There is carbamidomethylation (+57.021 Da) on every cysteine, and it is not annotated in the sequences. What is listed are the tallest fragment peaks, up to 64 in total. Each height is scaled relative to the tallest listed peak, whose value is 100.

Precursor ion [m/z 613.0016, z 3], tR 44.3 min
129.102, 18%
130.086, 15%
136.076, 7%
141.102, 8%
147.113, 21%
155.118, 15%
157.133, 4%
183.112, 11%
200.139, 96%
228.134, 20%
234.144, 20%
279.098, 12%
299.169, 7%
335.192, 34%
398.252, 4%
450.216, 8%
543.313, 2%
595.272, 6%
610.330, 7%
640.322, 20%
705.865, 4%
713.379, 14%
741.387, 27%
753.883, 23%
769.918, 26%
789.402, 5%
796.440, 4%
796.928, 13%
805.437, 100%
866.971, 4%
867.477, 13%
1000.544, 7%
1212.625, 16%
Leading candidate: NIAIGRPDEATRPDALK
Assignment confidence: 0.99
Mods: none
Error: -1.3 ppm
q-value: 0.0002
Stretches of unproven order: N1-I2, G5-R6, P7-D8, E9-R12, P13-D14
Fragment annotation:
- y1+, 147.11
- y5+, 543.31
- y9+, 1000.54
- y11+, 1212.63
- y13++, 713.38
- y14++, 769.92
- y15++, 805.44
- b2+, 228.13
- b3+, 299.17
- b14++, 753.88
- b15++, 789.40
- y1-H2O+, 129.10
- y1-NH3+, 130.09
- y15-H2O++, 796.44
- y15-NH3++, 796.93
- a2+, 200.14
- internal-AIGR, 398.25

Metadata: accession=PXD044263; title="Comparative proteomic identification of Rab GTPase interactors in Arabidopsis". Organism of origin: Arabidopsis thaliana. Sample details: strain: Col-0; material: roots; treatment: naphthyl acetic acid; dose: 5 µM; time: 3 days after treatment (17 days growth); medium: 0.3x Murashige and Skoog, 1% sucrose, liquid; extract: anti-GFP co-immunoprecipitation of crosslinked microsomes. Digestion enzyme: trypsin. The peptides were measured on Q Exactive.